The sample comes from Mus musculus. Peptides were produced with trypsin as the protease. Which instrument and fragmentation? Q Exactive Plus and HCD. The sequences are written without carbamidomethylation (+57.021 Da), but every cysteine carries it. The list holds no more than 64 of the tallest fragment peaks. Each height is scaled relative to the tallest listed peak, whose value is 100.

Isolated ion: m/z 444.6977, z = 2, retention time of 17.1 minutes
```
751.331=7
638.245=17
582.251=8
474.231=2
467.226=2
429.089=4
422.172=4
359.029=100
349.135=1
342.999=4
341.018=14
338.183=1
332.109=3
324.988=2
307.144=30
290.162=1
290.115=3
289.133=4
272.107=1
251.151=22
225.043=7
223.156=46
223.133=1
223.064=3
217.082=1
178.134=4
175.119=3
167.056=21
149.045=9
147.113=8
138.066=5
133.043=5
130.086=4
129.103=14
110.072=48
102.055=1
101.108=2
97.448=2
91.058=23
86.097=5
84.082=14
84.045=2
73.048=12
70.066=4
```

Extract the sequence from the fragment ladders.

Neutral mass 887.381 Da (precursor m/z 444.6977, 2+).

In the y series, reading runs from the C-terminus and begins at water plus a proton (19.018):
y1 147.113: +128.095 = K
y2 307.144: +160.031 = C(+57.02)
y3 422.172: +115.028 = D
y5 638.245: +216.073 = a gap that may be D + T, or E + S (this step gives no order)
y6 751.331: +113.086 = L/I
Last y ion to MH+: 137.06 = H

b ladder from the N-terminus, baseline proton = 1.007:
b2 251.151: +250.144 = a gap that may be H + L/I (this step gives no order)
b3 338.183: +87.032 = S
b4 467.226: +129.043 = E
b5 582.251: +115.025 = D
Delta (MH+ - H2O - last b): 288.13 = a gap that may be C(+57.02) + K (this step gives no order)

HISEDCK is the matched peptide, and its calculated mass is 887.381 Da. The steps do not tell L from I, so the letters chosen there are not shown by the ladders.

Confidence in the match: near certain, 99%
Marked peaks: 147.113 = y1; 307.144 = y2; 422.172 = y3; 638.245 = y5; 751.331 = y6; 251.151 = b2; 338.183 = b3; 467.226 = b4; 582.251 = b5; 129.103 = y1-H2O; 130.086 = y1-NH3; 289.133 = y2-H2O; 290.115 = y2-NH3; 223.156 = a2; 217.082 = int SE; 332.109 = int SED; 84.045 = immonium E-H2O; 84.082 = immonium K-NH3; 86.097 = immonium L/I; 101.108 = immonium K; 102.055 = immonium E; 110.072 = immonium H; 133.043 = immonium C(cam)